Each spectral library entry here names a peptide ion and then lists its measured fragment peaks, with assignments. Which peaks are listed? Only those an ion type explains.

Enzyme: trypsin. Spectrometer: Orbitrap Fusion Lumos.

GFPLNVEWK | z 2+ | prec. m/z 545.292
120.0808 999 imm. F
129.1023 457 y1-H2O
130.0863 145 y1-NH3
147.1129 347 y1
159.0920 187 imm. W
177.1025 820 a2
183.1493 407 internal PL-CO
201.1237 239 internal VE-CO
205.0976 114 b2
211.1446 170 internal PL
214.1188 85 internal NV
228.1346 82 internal LN
229.1190 111 internal VE
302.1475 83 b3
325.1881 200 internal PLN
333.1924 358 y2
343.1624 87 internal NVE
424.2563 87 internal PLNV
443.2463 571 y7++
444.2253 94 y3-H2O
462.2387 116 y3
553.3010 200 internal PLNVE
561.3036 116 y4
675.3477 512 y5
788.4317 528 y6
885.4843 463 y7
Estimated confidence: 99%

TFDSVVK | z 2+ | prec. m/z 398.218
120.0808 598 imm. F
129.1023 475 y1-H2O
130.0863 281 y1-NH3
147.1130 503 y1
221.1291 999 a2
228.1713 54 y2-H2O
246.1818 314 y2
249.1249 68 b2
284.1253 321 internal DSV-H2O
302.1361 220 internal DSV
332.1263 80 internal FDS-H2O
350.1365 81 internal FDS
432.2841 152 y4
547.3120 389 y5
694.3805 141 y6
Estimated confidence: 98%

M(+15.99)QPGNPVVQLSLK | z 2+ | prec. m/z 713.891
129.1023 135 y1-H2O
130.0864 42 y1-NH3
147.1130 82 y1
155.0816 48 internal PG
169.1338 32 internal PV-CO
197.1289 59 internal PV
212.1034 151 b2-CH4SO
259.0753 117 b2-NH3
260.1982 37 y2
269.1252 237 internal PGN
276.1020 415 b2
296.1976 31 internal PVV
311.1724 31 internal NPV
347.2297 71 y3
366.1790 37 b4-CH4SO
424.2560 66 internal PVVQ
442.2849 54 y8++
460.3128 69 y4
465.2458 73 internal PGNPV
537.3397 91 internal PVVQL
544.2203 31 b5
564.3156 78 internal PGNPVV
571.3468 49 y5-NH3
576.3444 114 y11++
588.3725 151 y5
624.3732 39 internal PVVQLS
687.4395 174 y6
786.5083 37 y7
883.5612 574 y8
997.6019 68 y9
1054.6248 130 y10
1134.6517 33 y11-NH3
1151.6771 999 y11
1262.6998 33 y12-NH3
Estimated confidence: 99%

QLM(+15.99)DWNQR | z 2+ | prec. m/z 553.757
104.0528 514 imm. M
175.1192 999 y1
214.1563 246 a2
224.1400 271 b2-H2O
225.1218 203 b2-NH3
242.1524 248 b2
303.1786 230 y2
417.2220 587 y3
603.2999 818 y4
718.3289 827 y5
801.3657 520 y6-CH4SO
865.3702 333 y6
Estimated confidence: 99%

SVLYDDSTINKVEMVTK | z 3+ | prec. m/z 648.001
159.1135 999 a2
187.1085 523 b2
248.1614 258 y2
607.3215 97 y5
616.3347 125 y11-H2O++
625.3448 101 y11++
706.3787 107 y6
740.3729 216 y13++
740.8730 226 y13++ iso1
821.9017 274 y14++
822.4033 346 y14++ iso1
878.4435 161 y15++
878.9467 211 y15++ iso1
948.5137 209 y8
1061.5978 99 y9
Estimated confidence: 99%